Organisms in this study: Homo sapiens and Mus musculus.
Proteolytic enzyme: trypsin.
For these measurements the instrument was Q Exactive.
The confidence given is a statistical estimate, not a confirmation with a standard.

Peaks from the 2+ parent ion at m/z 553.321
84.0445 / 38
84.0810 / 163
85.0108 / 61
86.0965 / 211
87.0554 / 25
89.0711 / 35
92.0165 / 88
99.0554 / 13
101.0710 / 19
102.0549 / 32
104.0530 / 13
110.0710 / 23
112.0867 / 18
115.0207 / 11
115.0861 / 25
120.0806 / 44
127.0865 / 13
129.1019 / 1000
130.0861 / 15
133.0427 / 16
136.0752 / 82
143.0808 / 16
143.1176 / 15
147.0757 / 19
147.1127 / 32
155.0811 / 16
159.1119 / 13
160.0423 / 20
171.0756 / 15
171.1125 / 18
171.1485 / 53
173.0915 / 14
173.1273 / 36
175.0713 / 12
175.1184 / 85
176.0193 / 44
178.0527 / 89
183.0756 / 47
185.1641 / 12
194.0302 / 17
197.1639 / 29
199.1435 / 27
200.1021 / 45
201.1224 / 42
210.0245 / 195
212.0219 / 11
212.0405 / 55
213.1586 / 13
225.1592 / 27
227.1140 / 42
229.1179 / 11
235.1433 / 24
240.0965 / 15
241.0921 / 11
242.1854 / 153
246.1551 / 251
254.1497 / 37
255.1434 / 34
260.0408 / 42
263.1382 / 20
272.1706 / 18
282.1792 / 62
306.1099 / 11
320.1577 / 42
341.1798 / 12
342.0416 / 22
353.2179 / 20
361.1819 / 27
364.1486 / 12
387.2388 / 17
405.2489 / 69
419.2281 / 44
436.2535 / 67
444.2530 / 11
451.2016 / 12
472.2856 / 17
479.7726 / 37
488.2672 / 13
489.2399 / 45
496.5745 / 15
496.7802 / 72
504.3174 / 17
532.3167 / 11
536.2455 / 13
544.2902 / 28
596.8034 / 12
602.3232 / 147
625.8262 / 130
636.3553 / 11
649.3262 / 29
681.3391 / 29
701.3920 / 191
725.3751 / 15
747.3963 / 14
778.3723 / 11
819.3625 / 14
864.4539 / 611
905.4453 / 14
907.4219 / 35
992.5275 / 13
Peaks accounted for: 175.1184 y1 | 246.1551 y2 | 361.1819 y3 | 489.2399 y4 | 602.3232 y5 | 701.3920 y6 | 864.4539 y7 | 496.7802 y8^2 | 242.1854 b2 | 405.2489 b3 | 504.3174 b4 | 488.2672 y8-NH3^2 | 225.1592 b2-NH3 | 387.2388 b3-H2O | 84.0445 Imm-Q-NH3 | 84.0810 Imm-K-NH3 | 86.0965 Imm-L/I | 101.0710 Imm-Q | 112.0867 Imm-R-NH3 | 136.0752 Imm-Y
Proposed peptide: LKYVLQDAR 0.99
Modifications: none
Elemental formula: C50H84N14O14
Monoisotopic mass: 1104.6291 Da
Explained intensity: 40%